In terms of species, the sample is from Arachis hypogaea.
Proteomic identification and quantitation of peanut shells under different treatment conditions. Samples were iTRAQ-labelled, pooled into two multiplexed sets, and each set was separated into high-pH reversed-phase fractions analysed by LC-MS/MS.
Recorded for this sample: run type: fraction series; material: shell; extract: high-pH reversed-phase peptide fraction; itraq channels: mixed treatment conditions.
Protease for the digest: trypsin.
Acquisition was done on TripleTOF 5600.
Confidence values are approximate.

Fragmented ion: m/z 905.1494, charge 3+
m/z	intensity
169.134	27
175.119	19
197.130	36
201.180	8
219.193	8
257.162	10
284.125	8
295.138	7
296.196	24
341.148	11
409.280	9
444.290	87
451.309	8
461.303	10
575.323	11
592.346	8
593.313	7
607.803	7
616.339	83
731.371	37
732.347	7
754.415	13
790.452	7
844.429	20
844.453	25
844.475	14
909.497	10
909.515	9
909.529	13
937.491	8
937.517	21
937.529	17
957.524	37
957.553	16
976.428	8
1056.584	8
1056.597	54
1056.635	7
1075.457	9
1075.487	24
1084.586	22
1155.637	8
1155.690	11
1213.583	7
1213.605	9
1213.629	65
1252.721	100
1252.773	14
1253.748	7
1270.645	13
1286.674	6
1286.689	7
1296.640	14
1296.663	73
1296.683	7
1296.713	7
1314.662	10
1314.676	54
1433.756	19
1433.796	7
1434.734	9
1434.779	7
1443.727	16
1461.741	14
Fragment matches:
175.119	y1
444.290	y4
616.339	y6
731.371	y7
844.453	y8
957.524	y9
1056.597	y10
1252.721	y12
592.346	b2
790.452	b4
937.517	b5
1084.586	b6
1213.629	b7
1314.676	b8
1461.741	b9
257.162	y2-NH3
575.323	b2-NH3
1296.663	b8-H2O
1443.727	b9-H2O
909.529	a5
1286.674	a8
1433.756	a9
296.196	internal PVV
409.280	internal PVVL
Interpretation: (+304.21)-RMPTFFETFPVVLIDGDGIVR (confident, 99%)
Calculated monoisotopic mass: 2712.4616 Da | Error: -13.0 ppm | Intensity explained: 65% | Bond coverage: 14 of 20 | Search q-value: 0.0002